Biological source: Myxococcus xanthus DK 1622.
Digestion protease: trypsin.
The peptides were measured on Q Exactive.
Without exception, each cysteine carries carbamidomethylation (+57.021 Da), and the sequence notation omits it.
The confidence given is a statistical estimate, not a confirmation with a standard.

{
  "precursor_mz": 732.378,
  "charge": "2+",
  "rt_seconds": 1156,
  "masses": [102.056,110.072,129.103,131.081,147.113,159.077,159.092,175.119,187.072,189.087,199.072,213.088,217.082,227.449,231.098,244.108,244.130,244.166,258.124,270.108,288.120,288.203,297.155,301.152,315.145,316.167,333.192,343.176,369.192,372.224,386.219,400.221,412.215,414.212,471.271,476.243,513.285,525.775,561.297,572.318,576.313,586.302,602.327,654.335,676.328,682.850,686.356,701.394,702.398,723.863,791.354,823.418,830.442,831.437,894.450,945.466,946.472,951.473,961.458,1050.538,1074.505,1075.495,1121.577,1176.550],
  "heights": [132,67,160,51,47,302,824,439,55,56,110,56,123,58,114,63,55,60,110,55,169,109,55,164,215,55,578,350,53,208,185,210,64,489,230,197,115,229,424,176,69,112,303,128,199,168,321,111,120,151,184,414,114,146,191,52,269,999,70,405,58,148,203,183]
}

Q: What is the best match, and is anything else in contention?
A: VGWAVGAHNTPQAR (99%)

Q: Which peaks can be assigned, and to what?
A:
110.072: immonium H
129.103: a2
159.092: immonium W
175.119: y1
244.108: internal GW
258.124: internal WA
297.155: internal PQA
315.145: internal GWA
343.176: b3
386.219: a4
412.215: y7^2
414.212: b4
471.271: y4
476.243: y9^2
513.285: b5
525.775: y10^2
561.297: y11^2
572.318: y5
654.335: y12^2
682.850: y13^2
686.356: y6
723.863: precursor-17^2
823.418: y7
894.450: y8
951.473: y9
1050.538: y10
1121.577: y11
Looks chimeric with: TGETEDEVGQELR, 2+, precursor 731.83. Ions: b2 159.077, b3 288.120, y2 288.203, y5 602.327, y6 701.394, y7 830.442, y8 945.466, y9 1074.505